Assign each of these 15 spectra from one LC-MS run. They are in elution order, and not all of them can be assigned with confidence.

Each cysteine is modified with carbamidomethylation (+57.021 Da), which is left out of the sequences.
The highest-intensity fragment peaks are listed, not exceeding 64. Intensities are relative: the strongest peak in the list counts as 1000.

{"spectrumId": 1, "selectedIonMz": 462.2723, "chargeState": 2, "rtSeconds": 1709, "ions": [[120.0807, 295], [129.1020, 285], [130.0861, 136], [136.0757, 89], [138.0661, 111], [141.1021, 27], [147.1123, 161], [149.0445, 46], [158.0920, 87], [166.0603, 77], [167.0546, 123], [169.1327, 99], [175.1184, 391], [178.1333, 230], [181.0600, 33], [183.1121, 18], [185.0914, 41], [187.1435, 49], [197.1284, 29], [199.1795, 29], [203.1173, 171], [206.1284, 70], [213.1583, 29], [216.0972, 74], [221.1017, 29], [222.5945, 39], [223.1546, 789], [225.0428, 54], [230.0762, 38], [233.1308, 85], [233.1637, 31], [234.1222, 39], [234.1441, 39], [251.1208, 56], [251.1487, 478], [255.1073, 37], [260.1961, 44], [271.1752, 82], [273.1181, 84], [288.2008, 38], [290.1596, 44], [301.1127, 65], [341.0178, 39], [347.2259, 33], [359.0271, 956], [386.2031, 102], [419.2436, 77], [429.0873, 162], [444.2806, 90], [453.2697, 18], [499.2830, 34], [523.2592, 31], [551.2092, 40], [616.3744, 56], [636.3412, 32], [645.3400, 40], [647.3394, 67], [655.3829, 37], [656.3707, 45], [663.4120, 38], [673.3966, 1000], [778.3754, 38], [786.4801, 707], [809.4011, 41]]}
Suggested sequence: HLGSQLLR - confident
Precursor error: -5.2 ppm | Explained intensity: 49% | Backbone bonds with an ion: 6 of 7 | Source protein: 26S proteasome non-ATPase regulatory subunit 11 (Psmd11, Q8BG32) | Position in protein: 148-155
Interpreted peaks:
158.0920 y1-NH3
175.1184 y1
216.0972 internal-SQ
223.1546 a2
251.1487 b2
255.1073 internal-GSQ-H2O
271.1752 y2-NH3
273.1181 internal-GSQ
288.2008 y2
290.1596 b3-H2O
386.2031 internal-LGSQ
453.2697 precursor-H2O++
523.2592 b5
616.3744 y5
636.3412 b6
655.3829 y6-H2O
656.3707 y6-NH3
673.3966 y6
786.4801 y7

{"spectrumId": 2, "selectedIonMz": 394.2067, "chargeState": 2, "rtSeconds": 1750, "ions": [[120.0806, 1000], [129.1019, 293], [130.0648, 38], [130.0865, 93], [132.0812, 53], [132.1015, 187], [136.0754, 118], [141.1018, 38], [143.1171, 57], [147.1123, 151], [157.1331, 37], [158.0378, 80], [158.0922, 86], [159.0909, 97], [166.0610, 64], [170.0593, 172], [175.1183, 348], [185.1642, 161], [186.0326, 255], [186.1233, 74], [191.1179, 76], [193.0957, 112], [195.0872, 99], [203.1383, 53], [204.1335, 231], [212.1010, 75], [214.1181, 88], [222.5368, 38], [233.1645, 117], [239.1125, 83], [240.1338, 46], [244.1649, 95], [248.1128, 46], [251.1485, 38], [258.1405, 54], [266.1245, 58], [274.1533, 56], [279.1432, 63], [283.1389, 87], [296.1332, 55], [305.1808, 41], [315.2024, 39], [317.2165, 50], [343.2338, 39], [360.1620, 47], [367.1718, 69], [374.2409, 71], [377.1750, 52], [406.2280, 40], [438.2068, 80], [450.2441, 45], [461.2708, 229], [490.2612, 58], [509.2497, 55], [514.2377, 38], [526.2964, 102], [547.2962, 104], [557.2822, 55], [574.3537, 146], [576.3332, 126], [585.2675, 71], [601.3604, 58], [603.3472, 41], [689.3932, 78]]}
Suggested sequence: unassigned

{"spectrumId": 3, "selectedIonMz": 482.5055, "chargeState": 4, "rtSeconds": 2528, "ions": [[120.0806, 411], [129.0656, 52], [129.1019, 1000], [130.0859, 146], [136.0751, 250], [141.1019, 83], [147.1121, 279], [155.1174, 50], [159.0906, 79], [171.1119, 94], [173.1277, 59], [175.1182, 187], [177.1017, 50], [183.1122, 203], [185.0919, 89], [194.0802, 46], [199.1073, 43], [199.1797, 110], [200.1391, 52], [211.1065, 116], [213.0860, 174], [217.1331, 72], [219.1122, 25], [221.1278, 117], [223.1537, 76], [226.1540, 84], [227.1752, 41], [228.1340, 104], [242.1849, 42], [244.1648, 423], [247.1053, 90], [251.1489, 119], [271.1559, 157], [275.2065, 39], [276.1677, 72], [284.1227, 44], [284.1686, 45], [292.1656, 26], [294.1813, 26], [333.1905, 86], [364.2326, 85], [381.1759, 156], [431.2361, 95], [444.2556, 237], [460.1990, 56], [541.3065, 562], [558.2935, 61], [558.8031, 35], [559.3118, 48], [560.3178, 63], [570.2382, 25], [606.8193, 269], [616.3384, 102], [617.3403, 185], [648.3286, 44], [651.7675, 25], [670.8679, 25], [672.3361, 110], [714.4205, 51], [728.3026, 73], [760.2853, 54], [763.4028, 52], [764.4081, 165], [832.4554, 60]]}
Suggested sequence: LNPDFKPPADYKPPATR - confident
Precursor error: -3.7 ppm | Explained intensity: 36% | Backbone bonds with an ion: 9 of 16 | Source protein: Splicing factor 1 (Sf1, Q64213) | Position in protein: 119-135
Interpreted peaks:
120.0806 imm F
136.0751 imm Y
175.1182 y1
200.1391 a2
211.1065 b2-NH3
228.1340 b2
271.1559 y5++
276.1677 y2
284.1227 internal-PAD
381.1759 internal-PPAD
444.2556 y4
541.3065 y5
558.2935 y10++
606.8193 y11++
670.8679 y12++
672.3361 internal-PPADYK
832.4554 y7

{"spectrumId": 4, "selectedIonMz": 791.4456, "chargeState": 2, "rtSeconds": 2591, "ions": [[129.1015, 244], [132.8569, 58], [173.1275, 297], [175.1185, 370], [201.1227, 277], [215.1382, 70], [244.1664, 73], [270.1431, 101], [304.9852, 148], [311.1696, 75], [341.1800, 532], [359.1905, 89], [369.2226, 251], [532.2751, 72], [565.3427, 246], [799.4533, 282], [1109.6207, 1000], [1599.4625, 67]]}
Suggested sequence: SISALPVNPHPVPPR at M+1 - confident
Explained intensity: 83% | Backbone bonds with an ion: 7 of 14 | Source protein: Roquin-1 (Rc3h1, Q4VGL6) | Position in protein: 546-560
Interpreted peaks:
173.1275 a2
175.1185 y1
201.1227 b2
270.1431 b3-H2O
311.1696 internal-PVN
341.1800 b4-H2O
359.1905 b4
369.2226 y3
565.3427 y5
799.4533 y7
1109.6207 y10

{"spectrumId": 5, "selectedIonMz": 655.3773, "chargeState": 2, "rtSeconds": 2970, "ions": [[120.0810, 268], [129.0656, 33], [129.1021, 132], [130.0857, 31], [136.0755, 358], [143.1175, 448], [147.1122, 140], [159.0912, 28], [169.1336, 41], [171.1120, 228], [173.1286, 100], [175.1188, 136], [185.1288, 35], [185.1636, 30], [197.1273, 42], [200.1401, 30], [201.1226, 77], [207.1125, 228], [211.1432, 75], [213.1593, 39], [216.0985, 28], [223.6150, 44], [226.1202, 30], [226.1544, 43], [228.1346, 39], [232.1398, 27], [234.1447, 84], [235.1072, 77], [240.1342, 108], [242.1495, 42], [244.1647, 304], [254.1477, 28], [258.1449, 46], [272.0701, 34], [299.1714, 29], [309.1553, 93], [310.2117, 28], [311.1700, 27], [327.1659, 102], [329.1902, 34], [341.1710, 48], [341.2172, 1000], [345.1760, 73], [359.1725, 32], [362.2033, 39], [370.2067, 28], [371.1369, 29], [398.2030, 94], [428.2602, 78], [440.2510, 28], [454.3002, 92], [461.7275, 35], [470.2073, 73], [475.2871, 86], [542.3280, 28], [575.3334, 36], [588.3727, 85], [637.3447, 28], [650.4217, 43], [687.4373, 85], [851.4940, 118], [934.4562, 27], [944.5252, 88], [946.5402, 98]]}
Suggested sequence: GLSSISNPVLPPK at M+1 - confident
Explained intensity: 57% | Backbone bonds with an ion: 9 of 12 | Source protein: Adenosine deaminase domain-containing protein 1 (Adad1, Q5SUE7) | Position in protein: 110-122
Interpreted peaks:
129.1021 y1-H2O
130.0857 y1-NH3
143.1175 a2
147.1122 y1
169.1336 internal-PV-CO
171.1120 b2
173.1286 internal-LS-CO
185.1636 internal-VL-CO
197.1273 internal-PV
201.1226 internal-LS
211.1432 internal-LP
213.1593 internal-VL
226.1544 y2-H2O
240.1342 b3-H2O
244.1647 y2
258.1449 b3
310.2117 internal-PVL
311.1700 internal-NPV
327.1659 b4-H2O
341.2172 y3
345.1760 b4
398.2030 internal-SNPV
440.2510 b5-H2O
454.3002 y4
650.4217 y6
851.4940 y8

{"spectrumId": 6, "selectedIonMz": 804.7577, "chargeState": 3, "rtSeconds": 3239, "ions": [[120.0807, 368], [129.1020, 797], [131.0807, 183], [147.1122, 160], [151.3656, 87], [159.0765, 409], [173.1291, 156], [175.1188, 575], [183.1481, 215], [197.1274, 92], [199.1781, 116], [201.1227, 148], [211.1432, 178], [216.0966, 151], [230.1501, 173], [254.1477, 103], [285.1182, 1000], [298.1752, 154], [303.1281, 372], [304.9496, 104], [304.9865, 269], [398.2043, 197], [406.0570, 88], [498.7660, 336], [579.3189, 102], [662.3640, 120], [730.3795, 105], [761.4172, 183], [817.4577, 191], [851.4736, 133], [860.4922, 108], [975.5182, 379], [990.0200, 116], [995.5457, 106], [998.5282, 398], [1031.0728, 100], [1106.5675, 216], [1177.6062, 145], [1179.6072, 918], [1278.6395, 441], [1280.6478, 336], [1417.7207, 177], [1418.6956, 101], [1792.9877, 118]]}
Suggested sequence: SAGSIPLSPLAHTPSPPATAASPQR at M+1 - probable
Explained intensity: 53% | Backbone bonds with an ion: 9 of 24 | Source protein: Microtubule-associated serine/threonine-protein kinase 2 (Mast2, Q60592) | Position in protein: 1275-1299
Interpreted peaks:
131.0807 a2
159.0765 b2
173.1291 internal-SI-CO
175.1188 y1
183.1481 internal-IP-CO
201.1227 internal-SI
211.1432 internal-IP
216.0966 b3
285.1182 b4-H2O
298.1752 internal-SIP
303.1281 b4
398.2043 b5-H2O
730.3795 y7
990.0200 y20-NH3++
998.5282 y20++
1179.6072 y12
1280.6478 y13
1417.7207 y14

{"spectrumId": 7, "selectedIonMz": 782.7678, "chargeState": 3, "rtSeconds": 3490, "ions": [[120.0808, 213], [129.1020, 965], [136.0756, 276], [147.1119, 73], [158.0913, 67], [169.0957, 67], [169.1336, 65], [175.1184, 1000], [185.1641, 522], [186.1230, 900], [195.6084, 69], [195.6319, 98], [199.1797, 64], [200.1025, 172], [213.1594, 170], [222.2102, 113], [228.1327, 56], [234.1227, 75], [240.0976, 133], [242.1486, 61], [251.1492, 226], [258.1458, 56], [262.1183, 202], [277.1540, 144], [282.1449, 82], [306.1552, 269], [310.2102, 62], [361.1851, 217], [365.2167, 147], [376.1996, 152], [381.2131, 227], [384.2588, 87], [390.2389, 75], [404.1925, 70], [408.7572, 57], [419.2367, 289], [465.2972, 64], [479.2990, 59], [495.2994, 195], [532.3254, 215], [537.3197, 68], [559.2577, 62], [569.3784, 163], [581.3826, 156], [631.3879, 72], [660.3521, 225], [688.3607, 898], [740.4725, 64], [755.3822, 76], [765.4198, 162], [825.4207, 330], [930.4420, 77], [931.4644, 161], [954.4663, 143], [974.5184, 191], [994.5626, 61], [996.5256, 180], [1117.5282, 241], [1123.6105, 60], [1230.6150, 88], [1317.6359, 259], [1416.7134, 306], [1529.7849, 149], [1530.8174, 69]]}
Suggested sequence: VIGKPAHLIVSLYEHPSISER at M+1 - confident
Explained intensity: 47% | Backbone bonds with an ion: 12 of 20 | Source protein: Kinetochore-associated protein 1 (Kntc1, Q8C3Y4) | Position in protein: 1764-1784
Interpreted peaks:
136.0756 imm Y
158.0913 y1-NH3
175.1184 y1
185.1641 a2
213.1594 b2
306.1552 internal-PAH
408.7572 b8++
419.2367 internal-PAHL
465.2972 b9++
532.3254 internal-PAHLI
559.2577 y9++
631.3879 internal-PAHLIV
688.3607 y6
825.4207 y7
954.4663 y8
974.5184 y17++
1117.5282 y9
1123.6105 y20++
1230.6150 y10
1317.6359 y11
1416.7134 y12
1529.7849 y13

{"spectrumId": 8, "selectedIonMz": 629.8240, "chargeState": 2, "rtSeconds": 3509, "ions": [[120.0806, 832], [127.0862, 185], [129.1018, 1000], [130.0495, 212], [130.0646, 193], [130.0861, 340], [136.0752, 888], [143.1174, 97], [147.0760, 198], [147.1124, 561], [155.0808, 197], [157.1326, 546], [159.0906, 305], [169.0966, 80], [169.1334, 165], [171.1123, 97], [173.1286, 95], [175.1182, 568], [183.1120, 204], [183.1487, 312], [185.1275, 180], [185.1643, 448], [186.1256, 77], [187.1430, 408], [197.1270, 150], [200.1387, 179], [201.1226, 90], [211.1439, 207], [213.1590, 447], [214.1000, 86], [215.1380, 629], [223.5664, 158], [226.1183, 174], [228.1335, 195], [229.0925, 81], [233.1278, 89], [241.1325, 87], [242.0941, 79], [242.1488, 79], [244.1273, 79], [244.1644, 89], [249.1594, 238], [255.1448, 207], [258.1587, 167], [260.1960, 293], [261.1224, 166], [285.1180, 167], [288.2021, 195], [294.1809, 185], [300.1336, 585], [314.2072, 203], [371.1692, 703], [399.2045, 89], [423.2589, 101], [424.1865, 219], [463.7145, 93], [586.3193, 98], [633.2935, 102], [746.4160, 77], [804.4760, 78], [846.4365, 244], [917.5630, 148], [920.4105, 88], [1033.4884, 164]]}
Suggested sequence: ALNNPYYYLK - probable
Precursor error: -4.7 ppm | Explained intensity: 28% | Backbone bonds with an ion: 6 of 9 | Source protein: Origin recognition complex subunit 3 (Orc3, Q9JK30) | Position in protein: 609-618
Interpreted peaks:
129.1018 y1-H2O
130.0861 y1-NH3
136.0752 imm Y
147.1124 y1
157.1326 a2
185.1275 b2
260.1960 y2
423.2589 y3
424.1865 internal-PYY
586.3193 y4
846.4365 y6

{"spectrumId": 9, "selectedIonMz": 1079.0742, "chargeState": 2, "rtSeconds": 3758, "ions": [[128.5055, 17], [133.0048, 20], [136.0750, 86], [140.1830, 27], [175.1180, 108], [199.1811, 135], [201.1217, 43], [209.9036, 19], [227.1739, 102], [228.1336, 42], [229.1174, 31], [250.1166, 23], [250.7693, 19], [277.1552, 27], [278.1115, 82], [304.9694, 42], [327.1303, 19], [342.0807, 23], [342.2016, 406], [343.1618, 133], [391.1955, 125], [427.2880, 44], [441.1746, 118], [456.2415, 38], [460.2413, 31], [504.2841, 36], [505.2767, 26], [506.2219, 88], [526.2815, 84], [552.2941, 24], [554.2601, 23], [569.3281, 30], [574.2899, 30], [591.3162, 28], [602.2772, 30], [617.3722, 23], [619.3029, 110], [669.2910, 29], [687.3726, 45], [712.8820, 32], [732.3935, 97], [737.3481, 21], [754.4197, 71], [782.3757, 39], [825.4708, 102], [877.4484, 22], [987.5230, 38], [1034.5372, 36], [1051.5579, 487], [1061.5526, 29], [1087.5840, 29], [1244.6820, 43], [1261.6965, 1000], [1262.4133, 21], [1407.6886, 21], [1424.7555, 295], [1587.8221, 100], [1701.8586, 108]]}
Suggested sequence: IIDINYYPIPEAHLSNKR at M+1 - confident
Explained intensity: 85% | Backbone bonds with an ion: 12 of 17 | Source protein: Ribonucleoside-diphosphate reductase large subunit (Rrm1, P07742) | Position in protein: 480-497
Interpreted peaks:
136.0750 imm Y
175.1180 y1
199.1811 a2
201.1217 internal-LS
227.1739 b2
228.1336 internal-IN
229.1174 internal-ID
250.1166 internal-NY-CO
278.1115 internal-NY
327.1303 internal-YY
342.2016 b3
343.1618 internal-DIN
391.1955 internal-INY
441.1746 internal-NYY
456.2415 internal-IDIN
504.2841 y4
506.2219 internal-DINY
526.2815 y9++
552.2941 b5-NH3
554.2601 internal-INYY
569.3281 b5
617.3722 y5
712.8820 y12++
732.3935 b6
754.4197 y6
825.4708 y7
877.4484 b7-H2O
1034.5372 y9-NH3
1051.5579 y9
1087.5840 b9-H2O
1244.6820 y11-NH3
1261.6965 y11
1424.7555 y12
1587.8221 y13
1701.8586 y14

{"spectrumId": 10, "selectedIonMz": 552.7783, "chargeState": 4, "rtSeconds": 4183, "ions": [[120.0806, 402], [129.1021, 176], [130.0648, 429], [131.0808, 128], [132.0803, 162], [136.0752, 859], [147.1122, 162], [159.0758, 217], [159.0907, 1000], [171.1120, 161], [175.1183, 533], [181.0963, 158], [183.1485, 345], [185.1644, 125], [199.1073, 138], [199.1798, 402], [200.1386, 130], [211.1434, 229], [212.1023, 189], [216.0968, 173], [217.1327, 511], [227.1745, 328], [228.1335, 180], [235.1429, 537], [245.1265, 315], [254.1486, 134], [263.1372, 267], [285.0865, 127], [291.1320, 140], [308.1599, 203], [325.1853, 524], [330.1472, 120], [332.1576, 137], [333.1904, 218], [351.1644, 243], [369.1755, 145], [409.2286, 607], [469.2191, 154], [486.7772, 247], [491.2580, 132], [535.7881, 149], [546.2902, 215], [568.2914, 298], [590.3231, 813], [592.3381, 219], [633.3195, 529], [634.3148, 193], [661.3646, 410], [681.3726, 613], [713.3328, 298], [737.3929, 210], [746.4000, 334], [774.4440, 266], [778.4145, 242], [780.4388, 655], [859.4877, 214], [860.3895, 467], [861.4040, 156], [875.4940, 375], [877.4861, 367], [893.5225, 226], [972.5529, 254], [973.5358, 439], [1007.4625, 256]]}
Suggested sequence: VYSASQWDSPLNLISHPHR at M+1 - confident
Explained intensity: 35% | Backbone bonds with an ion: 9 of 18 | Source protein: DNA damage-binding protein 2 (Ddb2, Q99J79) | Position in protein: 314-332
Interpreted peaks:
136.0752 imm Y
159.0907 imm W
175.1183 y1
235.1429 a2
245.1265 b2-H2O
263.1372 b2
308.1599 y5-H2O++
325.1853 y8+++
332.1576 b3-H2O
409.2286 y3
546.2902 y4
592.3381 y10++
633.3195 y5
746.4000 y6
859.4877 y7
973.5358 y8

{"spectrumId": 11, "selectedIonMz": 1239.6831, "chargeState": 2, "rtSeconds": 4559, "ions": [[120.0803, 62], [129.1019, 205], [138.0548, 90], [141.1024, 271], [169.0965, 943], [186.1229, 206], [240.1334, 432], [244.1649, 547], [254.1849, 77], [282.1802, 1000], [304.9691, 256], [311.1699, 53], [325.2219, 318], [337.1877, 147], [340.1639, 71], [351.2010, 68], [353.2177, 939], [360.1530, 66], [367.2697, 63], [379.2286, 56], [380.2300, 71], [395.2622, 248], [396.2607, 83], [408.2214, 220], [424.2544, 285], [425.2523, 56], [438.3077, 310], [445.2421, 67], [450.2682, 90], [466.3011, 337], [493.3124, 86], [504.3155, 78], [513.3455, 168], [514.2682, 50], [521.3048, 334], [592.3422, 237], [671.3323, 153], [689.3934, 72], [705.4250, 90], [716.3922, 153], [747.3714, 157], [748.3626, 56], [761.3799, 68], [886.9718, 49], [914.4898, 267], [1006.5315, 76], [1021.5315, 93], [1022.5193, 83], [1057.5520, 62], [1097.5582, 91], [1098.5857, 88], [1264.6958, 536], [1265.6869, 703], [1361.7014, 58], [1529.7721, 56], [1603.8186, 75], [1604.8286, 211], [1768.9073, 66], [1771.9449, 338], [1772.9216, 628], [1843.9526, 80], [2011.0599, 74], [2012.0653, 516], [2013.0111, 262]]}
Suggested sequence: LAPALPAAPAPAGN(+0.98)PGPVPTPDFIPK at M+1 - probable
Explained intensity: 67% | Backbone bonds with an ion: 11 of 25 | Source protein: Histone-lysine N-methyltransferase KMT5C (Kmt5c, Q6Q783) | Position in protein: 411-436
Interpreted peaks:
120.0803 imm F
129.1019 y1-H2O
141.1024 internal-AP-CO
169.0965 internal-AP
240.1334 internal-APA
244.1649 y2
254.1849 a3
282.1802 b3
311.1699 internal-AAPA
325.2219 a4
337.1877 internal-PAAP
351.2010 internal-PGPV
353.2177 b4
360.1530 internal-PDF
408.2214 internal-PAAPA
438.3077 a5
450.2682 internal-PALPA
466.3011 b5
504.3155 y4
521.3048 internal-PALPAA
705.4250 b8
716.3922 y6
886.9718 y18++
914.4898 y8
1006.5315 y21++
1098.5857 y23++
1264.6958 y12
1361.7014 y13-H2O
1604.8286 y16
1772.9216 y18
1843.9526 y19
2012.0653 y21

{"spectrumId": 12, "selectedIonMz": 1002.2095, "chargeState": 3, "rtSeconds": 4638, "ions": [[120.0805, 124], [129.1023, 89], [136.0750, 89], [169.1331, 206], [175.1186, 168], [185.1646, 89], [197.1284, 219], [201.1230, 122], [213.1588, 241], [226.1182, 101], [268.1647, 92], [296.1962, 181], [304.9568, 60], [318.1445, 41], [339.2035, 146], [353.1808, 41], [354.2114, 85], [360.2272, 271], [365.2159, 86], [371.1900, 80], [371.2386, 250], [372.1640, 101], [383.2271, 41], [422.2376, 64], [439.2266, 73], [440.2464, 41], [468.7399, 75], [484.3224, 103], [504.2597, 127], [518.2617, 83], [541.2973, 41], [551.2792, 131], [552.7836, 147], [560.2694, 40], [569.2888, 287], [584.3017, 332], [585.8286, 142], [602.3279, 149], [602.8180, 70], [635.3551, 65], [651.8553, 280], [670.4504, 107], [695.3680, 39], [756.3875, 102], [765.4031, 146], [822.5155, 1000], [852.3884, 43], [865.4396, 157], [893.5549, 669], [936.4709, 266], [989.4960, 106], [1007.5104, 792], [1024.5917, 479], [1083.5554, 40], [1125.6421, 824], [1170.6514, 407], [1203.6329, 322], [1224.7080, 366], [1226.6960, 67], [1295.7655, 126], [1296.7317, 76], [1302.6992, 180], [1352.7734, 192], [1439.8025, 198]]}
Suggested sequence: PAGLTEPAGAAAP(+15.99)VVSSASGAVTMAPVAALPVR at M+2 - probable
Explained intensity: 61% | Backbone bonds with an ion: 17 of 32 | Source protein: Transcription initiation factor TFIID subunit 4B (Taf4b, G5E8Z2) | Position in protein: 2-34
Interpreted peaks:
169.1331 internal-PV-CO
175.1186 y1
197.1284 internal-PV
201.1230 internal-VT
226.1182 b3
268.1647 internal-APV
339.2035 b4
354.2114 y3-NH3
371.2386 y3
383.2271 internal-AP(+15.99)VV
422.2376 b5-H2O
439.2266 internal-PAGAAA
440.2464 b5
484.3224 y4
541.2973 a6
551.2792 b6-H2O
569.2888 b6
822.5155 y8
865.4396 b10
893.5549 y9
936.4709 b11
989.4960 b12-H2O
1007.5104 b12
1024.5917 y10
1125.6421 y11
1224.7080 y12
1352.7734 y14
1439.8025 y15

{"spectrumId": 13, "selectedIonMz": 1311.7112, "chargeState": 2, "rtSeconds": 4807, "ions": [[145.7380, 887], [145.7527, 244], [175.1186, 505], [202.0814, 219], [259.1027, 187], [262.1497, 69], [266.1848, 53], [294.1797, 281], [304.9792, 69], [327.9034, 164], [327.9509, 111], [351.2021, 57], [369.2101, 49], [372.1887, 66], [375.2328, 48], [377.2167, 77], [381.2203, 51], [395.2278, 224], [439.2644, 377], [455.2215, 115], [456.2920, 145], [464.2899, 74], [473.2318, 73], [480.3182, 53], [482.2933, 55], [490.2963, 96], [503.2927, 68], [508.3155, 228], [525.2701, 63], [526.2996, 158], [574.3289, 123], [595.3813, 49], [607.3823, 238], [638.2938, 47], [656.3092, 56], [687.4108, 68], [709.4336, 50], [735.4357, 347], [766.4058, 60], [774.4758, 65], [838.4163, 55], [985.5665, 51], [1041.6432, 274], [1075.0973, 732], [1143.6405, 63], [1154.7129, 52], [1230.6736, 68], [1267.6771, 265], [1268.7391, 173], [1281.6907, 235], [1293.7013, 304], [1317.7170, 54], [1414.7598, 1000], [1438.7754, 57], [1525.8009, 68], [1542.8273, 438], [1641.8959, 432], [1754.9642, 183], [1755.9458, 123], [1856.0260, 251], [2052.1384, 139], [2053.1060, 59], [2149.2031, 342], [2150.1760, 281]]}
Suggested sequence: NSGLTPPVTIVQPSSSAGQILAQISR at M+1 - confident
Explained intensity: 53% | Backbone bonds with an ion: 20 of 25 | Source protein: Aryl hydrocarbon receptor nuclear translocator (Arnt, P53762) | Position in protein: 604-629
Interpreted peaks:
175.1186 y1
202.0814 b2
259.1027 b3
262.1497 y2
294.1797 internal-PPV
369.2101 internal-GLTP
372.1887 b4
375.2328 y3
395.2278 internal-TPPV
455.2215 b5-H2O
473.2318 b5
503.2927 y4
574.3289 y5
607.3823 internal-PPVTIV
687.4108 y6
766.4058 b8
985.5665 y9
1075.0973 y21++
1143.6405 y11
1230.6736 y12
1317.7170 y13
1414.7598 y14
1525.8009 y15-NH3
1542.8273 y15
1641.8959 y16
1754.9642 y17
1856.0260 y18
2052.1384 y20
2149.2031 y21

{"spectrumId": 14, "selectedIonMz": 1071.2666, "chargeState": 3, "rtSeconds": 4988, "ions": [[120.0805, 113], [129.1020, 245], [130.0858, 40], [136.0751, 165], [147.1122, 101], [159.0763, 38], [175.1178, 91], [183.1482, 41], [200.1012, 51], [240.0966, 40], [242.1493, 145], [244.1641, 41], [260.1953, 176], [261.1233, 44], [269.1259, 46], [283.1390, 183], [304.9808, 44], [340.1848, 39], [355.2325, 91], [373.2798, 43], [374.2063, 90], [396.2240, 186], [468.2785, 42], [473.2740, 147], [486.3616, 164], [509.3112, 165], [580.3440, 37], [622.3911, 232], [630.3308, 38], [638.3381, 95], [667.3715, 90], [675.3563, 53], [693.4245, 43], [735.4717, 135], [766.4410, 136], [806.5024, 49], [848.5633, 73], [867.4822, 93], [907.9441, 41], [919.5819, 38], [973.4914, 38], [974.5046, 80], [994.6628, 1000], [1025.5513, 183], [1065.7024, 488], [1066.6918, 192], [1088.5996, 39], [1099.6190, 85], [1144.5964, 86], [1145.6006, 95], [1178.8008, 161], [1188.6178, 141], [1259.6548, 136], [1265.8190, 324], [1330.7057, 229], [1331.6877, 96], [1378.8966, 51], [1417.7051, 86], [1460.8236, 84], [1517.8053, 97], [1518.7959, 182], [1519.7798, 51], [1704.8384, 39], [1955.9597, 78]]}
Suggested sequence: KPEIAQVTSAYAASGTEQLSLAPGQLILILK at M+1 - confident
Explained intensity: 65% | Backbone bonds with an ion: 18 of 30
Interpreted peaks:
129.1020 y1-H2O
130.0858 y1-NH3
136.0751 imm Y
147.1122 y1
159.0763 internal-SA
200.1012 internal-AQ
242.1493 internal-QL
260.1953 y2
283.1390 internal-PGQ
340.1848 internal-PEI
355.2325 internal-QLI
373.2798 y3
396.2240 internal-PGQL
468.2785 b4
486.3616 y4
622.3911 internal-PGQLIL
630.3308 b12++
667.3715 b6
766.4410 b7
867.4822 b8
907.9441 b18-H2O++
973.4914 b19++
994.6628 y9
1025.5513 b10
1065.7024 y10
1188.6178 b11
1259.6548 b12
1265.8190 y12
1330.7057 b13
1378.8966 y13
1417.7051 b14
1704.8384 b17

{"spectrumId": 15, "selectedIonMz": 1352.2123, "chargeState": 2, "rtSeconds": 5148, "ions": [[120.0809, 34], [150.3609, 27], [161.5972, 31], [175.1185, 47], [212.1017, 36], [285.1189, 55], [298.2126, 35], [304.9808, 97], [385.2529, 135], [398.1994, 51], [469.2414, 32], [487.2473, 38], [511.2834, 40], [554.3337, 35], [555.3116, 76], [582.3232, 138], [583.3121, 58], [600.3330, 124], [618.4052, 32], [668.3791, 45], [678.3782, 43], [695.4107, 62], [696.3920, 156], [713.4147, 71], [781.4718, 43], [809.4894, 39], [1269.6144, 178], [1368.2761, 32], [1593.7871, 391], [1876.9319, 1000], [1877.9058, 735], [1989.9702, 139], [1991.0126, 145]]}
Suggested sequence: ALSNTLLLPWPNLPESEQQWPLR at M+1 - probable
Explained intensity: 59% | Backbone bonds with an ion: 8 of 22 | Source protein: Exportin-6 (Xpo6, Q924Z6) | Position in protein: 725-747
Interpreted peaks:
175.1185 y1
212.1017 internal-PN
385.2529 y3
469.2414 b5-H2O
487.2473 b5
582.3232 b6-H2O
583.3121 b6-NH3
600.3330 b6
695.4107 b7-H2O
696.3920 b7-NH3
713.4147 b7
1269.6144 y10
1593.7871 y13
1876.9319 y15

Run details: The origin of the sample is Mus musculus. The sample: material: male germ cells; fraction: fraction 5. The proteins underwent trypsin digestion. Fragmentation: HCD; instrument: Q Exactive HF.